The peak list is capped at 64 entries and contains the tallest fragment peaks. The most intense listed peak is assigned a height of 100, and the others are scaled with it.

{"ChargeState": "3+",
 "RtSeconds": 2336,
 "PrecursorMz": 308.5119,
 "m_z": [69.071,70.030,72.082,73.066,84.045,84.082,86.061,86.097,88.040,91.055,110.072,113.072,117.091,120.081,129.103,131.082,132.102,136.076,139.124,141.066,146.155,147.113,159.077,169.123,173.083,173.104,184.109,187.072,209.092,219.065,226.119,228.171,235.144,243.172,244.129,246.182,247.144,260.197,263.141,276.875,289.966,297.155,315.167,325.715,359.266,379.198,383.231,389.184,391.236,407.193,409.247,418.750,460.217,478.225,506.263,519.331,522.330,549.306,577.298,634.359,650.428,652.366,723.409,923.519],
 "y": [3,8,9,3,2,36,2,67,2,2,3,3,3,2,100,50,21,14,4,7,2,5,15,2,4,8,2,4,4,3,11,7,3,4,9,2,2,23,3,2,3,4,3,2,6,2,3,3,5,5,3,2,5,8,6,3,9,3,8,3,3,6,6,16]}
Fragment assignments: 132.102 [y1 +I], 260.197 [y2 +K], 359.266 [y3 +V], 522.330 [y4 +Y], 650.428 [y5 +K], 325.715 [y5^2], 383.231 [y6^2 +D], 418.750 [y7^2 +A], 159.077 [b2 +SA], 243.172 [y2-NH3], 141.066 [b2-H2O], 131.082 [a2], 923.519 [precursor], 187.072 [internal AD], 228.171 [internal VK], 235.144 [internal YV-CO], 244.129 [internal DK], 263.141 [internal YV], 315.167 [internal ADK], 391.236 [internal KYV], 407.193 [internal DKY], 506.263 [internal DKYV], 519.331 [internal KYVK], 72.082 [immonium V], 84.082 [immonium K-NH3], 86.097 [immonium L/I], 88.040 [immonium D], 136.076 [immonium Y]
Likeliest peptide: SADKYVKI (99%)
Monoisotopic mass: 922.5124 Da
Share of listed intensity explained: 59%
Protein match: Periodic tryptophan protein 1 homolog (PWP1, Q13610)
Species: Homo sapiens
Observed mass: 922.514 Da

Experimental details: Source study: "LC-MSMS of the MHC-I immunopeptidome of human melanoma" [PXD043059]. Species: Homo sapiens. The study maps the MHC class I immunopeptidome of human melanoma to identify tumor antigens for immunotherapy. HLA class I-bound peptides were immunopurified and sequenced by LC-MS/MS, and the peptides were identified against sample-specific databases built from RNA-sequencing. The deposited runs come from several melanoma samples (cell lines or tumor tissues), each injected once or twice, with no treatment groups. Sample details: extract: MHC class I immunoprecipitated peptides. Enzyme: none (no digestion step). Which instrument? orbitrap.